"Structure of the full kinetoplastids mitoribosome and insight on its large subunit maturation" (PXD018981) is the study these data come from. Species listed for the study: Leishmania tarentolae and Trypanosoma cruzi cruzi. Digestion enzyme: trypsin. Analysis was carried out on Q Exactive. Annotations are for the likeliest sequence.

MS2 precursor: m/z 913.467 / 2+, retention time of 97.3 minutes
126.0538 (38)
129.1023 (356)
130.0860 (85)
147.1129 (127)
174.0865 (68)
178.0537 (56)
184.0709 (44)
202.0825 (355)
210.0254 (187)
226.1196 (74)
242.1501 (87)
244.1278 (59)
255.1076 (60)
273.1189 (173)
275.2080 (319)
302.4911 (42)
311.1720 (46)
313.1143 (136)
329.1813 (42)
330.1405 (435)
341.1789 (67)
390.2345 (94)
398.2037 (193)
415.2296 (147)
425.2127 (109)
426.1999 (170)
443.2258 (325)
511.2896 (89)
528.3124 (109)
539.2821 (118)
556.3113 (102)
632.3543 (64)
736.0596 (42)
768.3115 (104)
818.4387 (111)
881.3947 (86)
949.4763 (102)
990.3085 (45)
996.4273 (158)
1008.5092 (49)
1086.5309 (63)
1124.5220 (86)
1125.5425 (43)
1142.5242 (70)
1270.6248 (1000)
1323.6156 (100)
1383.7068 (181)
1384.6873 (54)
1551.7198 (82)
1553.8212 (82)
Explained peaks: 147.1129 = y1, 275.2080 = y2, 390.2345 = y3, 632.3543 = y5, 818.4387 = y6, 949.4763 = y7, 1086.5309 = y8, 1270.6248 = y10, 1383.7068 = y11, 1553.8212 = y13, 202.0825 = b2, 273.1189 = b3, 330.1405 = b4, 443.2258 = b5, 556.3113 = b6, 1323.6156 = b12, 1551.7198 = b14, 129.1023 = y1-H2O, 130.0860 = y1-NH3, 184.0709 = b2-H2O, 255.1076 = b3-H2O, 313.1143 = b4-NH3, 425.2127 = b5-H2O, 426.1999 = b5-NH3, 539.2821 = b6-NH3, 174.0865 = a2, 415.2296 = a5, 528.3124 = a6, 242.1501 = AGL internal, 244.1278 = DK internal, 329.1813 = SAGL internal, 768.3115 = PSHMWE internal
Putative peptide: NSAGLLPSHMWEIDKK, 0.99
Elemental formula: C81H128N22O24S | Theoretical neutral mass: 1824.9193 Da | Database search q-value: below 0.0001 | Protein match: Uncharacterized protein (LtaPh_2719700, A0A640KKQ5) | Protein positions: 1208-1223 | Organism: Leishmania tarentolae | Precursor neutral mass: 1824.919 Da